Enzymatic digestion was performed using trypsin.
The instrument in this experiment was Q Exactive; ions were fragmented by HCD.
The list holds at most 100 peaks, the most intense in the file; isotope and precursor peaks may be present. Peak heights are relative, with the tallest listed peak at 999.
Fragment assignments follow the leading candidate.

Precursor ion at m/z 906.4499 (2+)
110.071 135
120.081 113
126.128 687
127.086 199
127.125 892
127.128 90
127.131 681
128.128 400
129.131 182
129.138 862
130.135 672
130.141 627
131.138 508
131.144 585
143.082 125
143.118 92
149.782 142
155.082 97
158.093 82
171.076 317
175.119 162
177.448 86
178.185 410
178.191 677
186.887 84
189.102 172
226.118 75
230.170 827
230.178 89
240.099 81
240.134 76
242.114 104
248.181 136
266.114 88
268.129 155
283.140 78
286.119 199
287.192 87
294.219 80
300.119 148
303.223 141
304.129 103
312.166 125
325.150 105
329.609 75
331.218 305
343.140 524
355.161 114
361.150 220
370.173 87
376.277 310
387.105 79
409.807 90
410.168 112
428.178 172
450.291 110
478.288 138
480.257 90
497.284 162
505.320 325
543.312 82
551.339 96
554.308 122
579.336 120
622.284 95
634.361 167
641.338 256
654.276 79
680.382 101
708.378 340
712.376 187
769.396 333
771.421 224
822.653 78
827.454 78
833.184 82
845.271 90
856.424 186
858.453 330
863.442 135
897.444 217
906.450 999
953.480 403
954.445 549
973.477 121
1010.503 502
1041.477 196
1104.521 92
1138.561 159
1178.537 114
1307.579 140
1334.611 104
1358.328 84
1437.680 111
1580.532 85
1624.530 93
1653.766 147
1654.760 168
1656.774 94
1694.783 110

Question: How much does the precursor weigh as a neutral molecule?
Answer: 1810.885 Da, obtained as 2 × (m/z − 1.00728).

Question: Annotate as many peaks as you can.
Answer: 110.071 -> immonium H, 120.081 -> immonium F, 126.128 -> reporter, 127.125 -> reporter, 127.128 -> reporter, 127.131 -> reporter, 128.128 -> reporter, 129.131 -> reporter, 129.138 -> reporter, 130.135 -> reporter, 130.141 -> reporter, 131.138 -> reporter, 131.144 -> reporter, 230.170 -> tag ion, 303.223 -> a1, 331.218 -> b1, 376.277 -> y1, 450.291 -> a2, 478.288 -> b2, 505.320 -> y2, 551.339 -> a3, 579.336 -> b3, 634.361 -> y3, 680.382 -> a4, 708.378 -> b4, 771.421 -> y4, 858.453 -> y5, 897.444 -> prec-H2O 2+, 906.450 -> prec 2+, 954.445 -> b6, 973.477 -> y6, 1041.477 -> b7, 1104.521 -> y7, 1178.537 -> b8, 1307.579 -> b9, 1334.611 -> y9

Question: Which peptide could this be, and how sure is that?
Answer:
- [TMT6plex]-TFTEMDSHEEK[TMT6plex], probability 99%

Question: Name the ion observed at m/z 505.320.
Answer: You are looking at y2 at m/z 505.320, which corresponds to the last 2 residues (EK), charge 1+.